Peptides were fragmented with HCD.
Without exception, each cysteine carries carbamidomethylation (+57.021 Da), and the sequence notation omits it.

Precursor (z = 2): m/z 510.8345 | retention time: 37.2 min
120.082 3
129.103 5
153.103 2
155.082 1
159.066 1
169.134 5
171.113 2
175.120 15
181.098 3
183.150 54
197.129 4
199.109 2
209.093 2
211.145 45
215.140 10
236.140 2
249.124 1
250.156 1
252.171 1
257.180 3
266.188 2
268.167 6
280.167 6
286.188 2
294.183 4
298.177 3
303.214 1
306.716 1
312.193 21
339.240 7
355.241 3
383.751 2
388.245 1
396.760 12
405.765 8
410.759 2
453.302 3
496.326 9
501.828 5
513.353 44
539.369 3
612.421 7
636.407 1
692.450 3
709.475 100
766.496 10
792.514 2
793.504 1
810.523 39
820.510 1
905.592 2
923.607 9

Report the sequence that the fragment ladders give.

Precursor m/z 510.8345, charge 2+, neutral mass 1019.654 Da.

y ladder (C-terminus first), start = water + proton (19.018):
y1 175.120: +156.102 = R
y2 303.214: +128.094 = K
y4 513.353: +210.139 = maybe L/I + P; order not shown
y5 612.421: +99.068 = V
y6 709.475: +97.054 = P
y7 810.523: +101.048 = T
y8 923.607: +113.084 = L/I
The last y ion falls 97.05 short of MH+, which corresponds to P

Take a proton (1.007) as the start and read the b series from the N-terminus:
b2 211.145: +210.138 = maybe L/I + P; order not shown
b3 312.193: +101.048 = T

These singly charged ions give only part of the sequence: PLTPV(210.139 Da)KR. I and L are not distinguished.

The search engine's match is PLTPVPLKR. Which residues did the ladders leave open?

PL weighs 210.137, for the gap of 210.139.
Its calculated mass is 1019.649 Da, and the precursor gives 1019.654.

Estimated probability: 99%
Ions assigned:
mz,ion
175.120,y1
303.214,y2
513.353,y4
257.180,y4 2+
612.421,y5
306.716,y5 2+
709.475,y6
355.241,y6 2+
810.523,y7
405.765,y7 2+
923.607,y8
211.145,b2
312.193,b3
286.188,y2-NH3
496.326,y4-NH3
692.450,y6-NH3
792.514,y7-H2O
793.504,y7-NH3
396.760,y7-H2O 2+
905.592,y8-H2O
453.302,y8-H2O 2+
294.183,b3-H2O
183.150,a2
501.828,precursor-H2O 2+
169.134,int(PV-CO)
171.113,int(TP-CO)
181.098,int(TP-H2O)
197.129,int(PV)
199.109,int(TP)
215.140,int(LT)
280.167,int(TPV-H2O)
298.177,int(TPV)
339.240,int(PLK)